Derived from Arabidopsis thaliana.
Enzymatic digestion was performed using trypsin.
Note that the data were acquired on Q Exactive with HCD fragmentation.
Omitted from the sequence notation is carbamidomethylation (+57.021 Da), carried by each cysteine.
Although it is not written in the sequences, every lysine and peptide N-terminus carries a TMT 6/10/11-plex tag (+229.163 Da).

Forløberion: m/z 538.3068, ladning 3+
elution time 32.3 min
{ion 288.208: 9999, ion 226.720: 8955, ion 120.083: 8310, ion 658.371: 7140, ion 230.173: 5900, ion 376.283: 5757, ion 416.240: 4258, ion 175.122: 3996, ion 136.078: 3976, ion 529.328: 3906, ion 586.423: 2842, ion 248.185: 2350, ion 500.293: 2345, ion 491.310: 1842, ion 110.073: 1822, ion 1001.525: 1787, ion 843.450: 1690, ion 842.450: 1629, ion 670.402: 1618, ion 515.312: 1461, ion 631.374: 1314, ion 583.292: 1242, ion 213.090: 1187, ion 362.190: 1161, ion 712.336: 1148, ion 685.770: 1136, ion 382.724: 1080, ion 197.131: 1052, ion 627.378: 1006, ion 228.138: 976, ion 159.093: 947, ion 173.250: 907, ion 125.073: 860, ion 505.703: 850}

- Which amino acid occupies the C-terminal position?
  Arginine (R)

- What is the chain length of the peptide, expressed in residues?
  A total of 13 residues.

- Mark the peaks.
  175.122 y1 +R, 288.208 y2 +I, 500.293 y4 +PD, 670.402 y6 +GL, 842.450 y8 +GD, 416.240 b2 +GE, 529.328 b3 +I, 658.371 b4 +E, 230.173 intact tag, 843.450 y8 13C

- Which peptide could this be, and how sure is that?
  GEIEIGDGLPDIR
Reliability: 0.99

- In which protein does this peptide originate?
  Cycloartenol-C-24-methyltransferase (SMT1, Q9LM02), residues 218 to 230 (shared; other genes: 3).

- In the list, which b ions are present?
  b2, b3 and b4.

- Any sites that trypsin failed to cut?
  The peptide contains none.